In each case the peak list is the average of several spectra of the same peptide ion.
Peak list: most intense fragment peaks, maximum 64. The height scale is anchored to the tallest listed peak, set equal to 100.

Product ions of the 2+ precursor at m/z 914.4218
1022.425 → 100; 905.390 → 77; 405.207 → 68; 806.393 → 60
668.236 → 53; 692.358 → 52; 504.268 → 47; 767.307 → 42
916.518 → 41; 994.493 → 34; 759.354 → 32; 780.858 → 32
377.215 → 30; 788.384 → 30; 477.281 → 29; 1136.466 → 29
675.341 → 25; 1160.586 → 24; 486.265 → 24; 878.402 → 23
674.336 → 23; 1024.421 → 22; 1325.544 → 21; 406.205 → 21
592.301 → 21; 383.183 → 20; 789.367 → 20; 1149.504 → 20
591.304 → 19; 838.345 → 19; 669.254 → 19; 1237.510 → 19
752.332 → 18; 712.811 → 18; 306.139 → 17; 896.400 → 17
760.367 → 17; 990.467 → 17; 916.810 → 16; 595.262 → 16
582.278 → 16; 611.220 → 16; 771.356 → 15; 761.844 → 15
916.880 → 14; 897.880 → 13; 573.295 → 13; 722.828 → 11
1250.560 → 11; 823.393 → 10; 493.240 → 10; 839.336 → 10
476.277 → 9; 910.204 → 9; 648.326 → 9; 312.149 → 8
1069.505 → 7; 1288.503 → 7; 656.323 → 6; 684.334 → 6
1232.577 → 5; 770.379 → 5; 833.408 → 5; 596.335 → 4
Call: SAFVVSTNPSAVGGC[Carbamidomethyl]SC[Carbamidomethyl]K
Confidence in the match: 99%
Molecular formula: C75H122N22O27S2
Calculated mass: 1826.8291 Da
Backbone bonds with an ion: 10 of 17
Peak labels:
1022.425 → 100 y10; 905.390 → 77 prec-H2O++; 405.207 → 68 b4; 806.393 → 60 b8
668.236 → 53 y6; 692.358 → 52 b7; 504.268 → 47 b5; 767.307 → 42 y7
916.518 → 41 ?; 994.493 → 34 ?; 759.354 → 32 ?; 780.858 → 32 ?
377.215 → 30 a4; 788.384 → 30 b8-H2O; 477.281 → 29 ?; 1136.466 → 29 y11
675.341 → 25 ?; 1160.586 → 24 b12; 486.265 → 24 b5-H2O; 878.402 → 23 ?
674.336 → 23 b7-H2O; 1024.421 → 22 ?; 1325.544 → 21 ?; 406.205 → 21 b4 isotope
592.301 → 21 ?; 383.183 → 20 ?; 789.367 → 20 b8-NH3; 1149.504 → 20 ?
591.304 → 19 b6; 838.345 → 19 y8; 669.254 → 19 ?; 1237.510 → 19 y12
752.332 → 18 ?; 712.811 → 18 ?; 306.139 → 17 b3; 896.400 → 17 ?
760.367 → 17 ?; 990.467 → 17 b10; 916.810 → 16 ?; 595.262 → 16 ?
582.278 → 16 ?; 611.220 → 16 y5; 771.356 → 15 ?; 761.844 → 15 y15++
916.880 → 14 ?; 897.880 → 13 ?; 573.295 → 13 b6-H2O; 722.828 → 11 ?
1250.560 → 11 ?; 823.393 → 10 ?; 493.240 → 10 ?; 839.336 → 10 y8 isotope
476.277 → 9 a5; 910.204 → 9 ?; 648.326 → 9 ?; 312.149 → 8 ?
1069.505 → 7 ?; 1288.503 → 7 ?; 656.323 → 6 ?; 684.334 → 6 ?
1232.577 → 5 ?; 770.379 → 5 ?; 833.408 → 5 ?; 596.335 → 4 ?

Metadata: Organism: Zea mays. Which fragmentation method? CID.